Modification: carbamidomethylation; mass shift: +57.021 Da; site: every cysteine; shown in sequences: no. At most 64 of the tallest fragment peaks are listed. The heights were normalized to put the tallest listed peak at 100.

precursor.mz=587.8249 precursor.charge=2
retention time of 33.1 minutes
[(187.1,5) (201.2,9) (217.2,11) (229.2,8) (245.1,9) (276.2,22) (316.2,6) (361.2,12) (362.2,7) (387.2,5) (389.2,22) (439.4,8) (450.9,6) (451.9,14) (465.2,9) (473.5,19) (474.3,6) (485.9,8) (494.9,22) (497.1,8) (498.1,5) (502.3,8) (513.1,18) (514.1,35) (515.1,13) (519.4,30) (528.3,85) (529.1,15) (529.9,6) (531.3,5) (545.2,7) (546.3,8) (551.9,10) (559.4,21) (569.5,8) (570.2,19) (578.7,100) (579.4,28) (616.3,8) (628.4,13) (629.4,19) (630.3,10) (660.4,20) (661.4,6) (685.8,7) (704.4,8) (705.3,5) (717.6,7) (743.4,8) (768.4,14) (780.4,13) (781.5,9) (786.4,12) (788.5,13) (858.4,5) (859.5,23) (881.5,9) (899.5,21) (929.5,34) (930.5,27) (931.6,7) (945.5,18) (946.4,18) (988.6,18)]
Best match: SVEAQTGIIRT (confidence 99%)
Modified residues: none | Molecular formula: C49H87N15O18 | Theoretical neutral mass: 1173.6354 Da | Intensity explained: 48% | Backbone bonds with an ion: 9 of 10
Assignments: prec-H2O 2+ 578.7, b10 2+ 528.3, b10-H2O 2+ 519.4, y8 859.5, y3 389.2, y9 2+ 494.9, y2 276.2, b9 899.5, y5 559.4, y6 660.4, y9 988.6, b8-H2O 768.4, y7 788.5, b8 786.4, b9-H2O 881.5, b6 616.3, y4 502.3, y9-H2O 2+ 485.9, b3 316.2, y6 isotope 661.4, b4 387.2, b2 187.1

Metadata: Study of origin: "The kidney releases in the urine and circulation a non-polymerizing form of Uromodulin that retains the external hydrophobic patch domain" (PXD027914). Organism of origin: Homo sapiens. Recorded for this sample: method: Orbitrap Fusion Lumos, chymotrypsin digest, CID. Proteins were subjected to digestion with chymotrypsin. Dissociation method: CID. The fragment scans are low resolution (about ±0.5 m/z).